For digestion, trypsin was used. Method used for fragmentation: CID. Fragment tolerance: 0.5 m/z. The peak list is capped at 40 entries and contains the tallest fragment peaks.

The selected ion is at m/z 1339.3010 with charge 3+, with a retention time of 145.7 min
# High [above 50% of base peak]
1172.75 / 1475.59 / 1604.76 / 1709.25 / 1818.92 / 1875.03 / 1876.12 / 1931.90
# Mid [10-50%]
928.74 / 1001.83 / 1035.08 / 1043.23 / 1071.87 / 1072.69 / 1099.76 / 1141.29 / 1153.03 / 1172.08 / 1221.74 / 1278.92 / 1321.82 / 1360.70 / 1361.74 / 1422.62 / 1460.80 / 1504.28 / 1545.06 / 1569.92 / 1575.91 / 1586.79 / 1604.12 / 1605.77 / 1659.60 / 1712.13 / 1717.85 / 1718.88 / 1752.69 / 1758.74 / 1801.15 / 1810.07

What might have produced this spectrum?
TAAEQVDYLEQLVDK(+8)YPIITIEDGMDENDWDGWK(+8)
Confidence in the match: very high, 99%
Lower-ranked matches: none

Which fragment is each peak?
928.74 [y7], 1043.23 [b18(2+)], 1071.87 [y18(2+)], 1099.76 [b19(2+)], 1141.29 [b20-18(2+)], 1153.03 [y19(2+)], 1172.75 [y9], 1278.92 [y21(2+)], 1360.70 [y11], 1422.62 [b25(2+)], 1460.80 [b13], 1475.59 [y12], 1545.06 [b27(2+)], 1569.92 [y26(2+)], 1575.91 [b14], 1586.79 [y13-18], 1604.76 [y13], 1605.77 [y13+i], 1659.60 [b29(2+)], 1709.25 [y28(2+)], 1712.13 [b15], 1717.85 [y14], 1718.88 [y14+i], 1752.69 [b30(2+)], 1758.74 [y29(2+)], 1801.15 [b31-18(2+)], 1810.07 [b31(2+)], 1818.92 [y15], 1875.03 [b16], 1876.12 [b16+i], 1931.90 [y16]

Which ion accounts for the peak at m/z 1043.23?
The signal at m/z 1043.23 corresponds to b18(2+), namely the first 18 residues (TAAEQVDYLEQLVDKYPI), charge 2+.

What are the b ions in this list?
b13, b14, b15, b16, b18, b19, b25, b27, b29, b30 and b31.

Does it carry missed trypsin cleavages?
None.

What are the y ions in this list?
y7, y9, y11, y12, y13, y14, y15, y16, y18, y19, y21, y26, y28 and y29.